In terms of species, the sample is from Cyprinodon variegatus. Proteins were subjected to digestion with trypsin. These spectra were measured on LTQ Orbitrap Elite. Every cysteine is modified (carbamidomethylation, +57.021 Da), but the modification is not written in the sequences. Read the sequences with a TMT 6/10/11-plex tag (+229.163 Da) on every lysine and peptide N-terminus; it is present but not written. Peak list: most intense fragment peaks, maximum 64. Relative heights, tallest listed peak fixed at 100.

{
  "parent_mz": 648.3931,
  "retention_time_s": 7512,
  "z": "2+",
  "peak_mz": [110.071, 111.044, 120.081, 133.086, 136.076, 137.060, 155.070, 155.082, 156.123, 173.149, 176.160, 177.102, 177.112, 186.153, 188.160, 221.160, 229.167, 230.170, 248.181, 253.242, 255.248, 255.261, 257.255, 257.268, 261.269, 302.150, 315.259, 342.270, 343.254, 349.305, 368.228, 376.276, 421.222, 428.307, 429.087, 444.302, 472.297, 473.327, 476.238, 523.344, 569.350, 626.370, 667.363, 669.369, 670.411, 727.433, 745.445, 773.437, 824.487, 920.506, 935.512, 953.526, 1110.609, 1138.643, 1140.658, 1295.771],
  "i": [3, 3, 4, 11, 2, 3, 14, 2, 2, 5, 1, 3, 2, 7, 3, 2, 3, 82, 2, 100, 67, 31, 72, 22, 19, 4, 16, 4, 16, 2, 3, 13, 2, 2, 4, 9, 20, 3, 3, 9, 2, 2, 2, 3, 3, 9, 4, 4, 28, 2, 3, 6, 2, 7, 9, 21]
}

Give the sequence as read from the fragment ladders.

Given a precursor m/z of 648.3931 and a charge of 2+, the neutral mass equals 1294.772 Da.

Series: y; read from: C-terminus; start: water plus a proton (19.018):
y1 376.276: +357.258 = K(+229.16)
y2 523.344: +147.068 = F
y3 670.411: +147.067 = F
y4 727.433: +57.022 = G
y5 824.487: +97.054 = P
y6 953.526: +129.039 = E
MH+ exceeds the last y ion by 342.25, corresponding to L/I with the terminal +229.16

From the N-terminus, the b series, with one proton (1.007) as its origin:
b1 343.254: +342.247 = L/I with the terminal +229.16
b2 472.297: +129.043 = E
b3 569.350: +97.053 = P
b4 626.370: +57.020 = G
b5 773.437: +147.067 = F
b6 920.506: +147.069 = F
The last b ion falls 357.26 short of MH+ minus water, which corresponds to K(+229.16)

IEPGFFK, calculated mass 1294.769 Da, is the peptide that was matched. The steps do not tell L from I, so the letters chosen there are not shown by the ladders.

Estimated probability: 99%
Matched peaks: 230.17 = whole tag, 824.49 = y5, 1295.77 = p, 472.30 = b2, 343.25 = b1, 315.26 = a1, 376.28 = y1, 444.30 = a2, 523.34 = y2, 727.43 = y4, 953.53 = y6, 120.08 = Imm-F, 773.44 = b5, 302.15 = int PGF, 745.45 = a5, 935.51 = y6-H2O, 670.41 = y3, 626.37 = b4, 920.51 = b6, 569.35 = b3